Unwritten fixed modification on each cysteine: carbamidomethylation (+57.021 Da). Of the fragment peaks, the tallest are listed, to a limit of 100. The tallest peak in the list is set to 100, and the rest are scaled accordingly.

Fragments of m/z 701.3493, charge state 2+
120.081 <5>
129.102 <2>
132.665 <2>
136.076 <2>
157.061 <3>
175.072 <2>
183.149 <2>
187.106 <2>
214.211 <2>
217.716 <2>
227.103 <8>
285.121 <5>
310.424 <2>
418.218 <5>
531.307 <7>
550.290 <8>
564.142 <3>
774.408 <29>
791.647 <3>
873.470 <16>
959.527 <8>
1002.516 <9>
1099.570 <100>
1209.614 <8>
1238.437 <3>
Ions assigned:
157.061: b2-H2O
175.072: b2
227.103: int(PE)
285.121: b3-H2O
418.218: y3
531.307: y4
550.290: y9^2
774.408: y6
873.470: y7
1002.516: y8
1099.570: y9
1209.614: y10-H2O
Likeliest peptide: SSQPEVGWLGWR [very high, 99%]
Mods: none
Monoisotopic mass: 1400.6837 Da
Precursor mass error: +0.2 ppm
Explained intensity: 84%
Bond coverage: 7 of 11
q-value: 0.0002
Precursor neutral mass: 1400.684 Da

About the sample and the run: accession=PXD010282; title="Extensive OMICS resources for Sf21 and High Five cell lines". Organisms in this study: Spodoptera frugiperda and Trichoplusia ni. Recorded for this sample: strain: High Five; material: cells; extract: tryptic peptides, high pH reversed-phase prefractionated; method: MaxQuant Andromeda peak list, HCD FTMS. The proteins had been digested by trypsin. Note that fragments of known charge are reported as if singly charged.